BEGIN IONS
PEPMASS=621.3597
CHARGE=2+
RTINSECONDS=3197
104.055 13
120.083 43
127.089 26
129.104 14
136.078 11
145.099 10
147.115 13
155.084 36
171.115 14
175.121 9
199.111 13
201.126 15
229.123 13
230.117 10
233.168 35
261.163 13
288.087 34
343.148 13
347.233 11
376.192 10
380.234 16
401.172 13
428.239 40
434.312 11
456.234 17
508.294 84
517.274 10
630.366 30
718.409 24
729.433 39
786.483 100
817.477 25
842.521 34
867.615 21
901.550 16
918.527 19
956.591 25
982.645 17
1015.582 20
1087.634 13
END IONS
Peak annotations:
y7	786.483
a5	428.239
b2	155.084
a2	127.089
y9	956.591
b5	456.234
y1-H2O	129.104
y10	1087.634
y1	147.115
imm. M	104.055
b4	343.148
y3	347.233
Peptide: GPMGLPQLTSIK
Est. probability: 0.99
Competing matches: none
Modified residues: none | Chemical formula: C55H96N14O16S | Calculated monoisotopic mass: 1240.6849 Da | Precursor error: +16.0 ppm | Bonds covered: 6 of 11 | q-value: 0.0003 | Protein match: Gamma-glutamyl phosphate reductase (proA, A0A2X0QBY5) | Position in protein: 393-404 | Order taken from the database: G1-P2, P6-T9, S10-I11
Further peaks fit a co-eluting peptide: LDPTVLEEISK/2 at m/z 622.35, with b2 229.123, y6 718.409, y7 817.477, y8 918.527, y9 1015.582

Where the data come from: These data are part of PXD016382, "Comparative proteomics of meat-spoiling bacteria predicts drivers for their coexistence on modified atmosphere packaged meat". The sample: material: bacterial cells; medium: meat simulation medium; time: exponential growth phase. Protein cleavage by trypsin. Instrument: Q Exactive HF-X; fragmentation: HCD.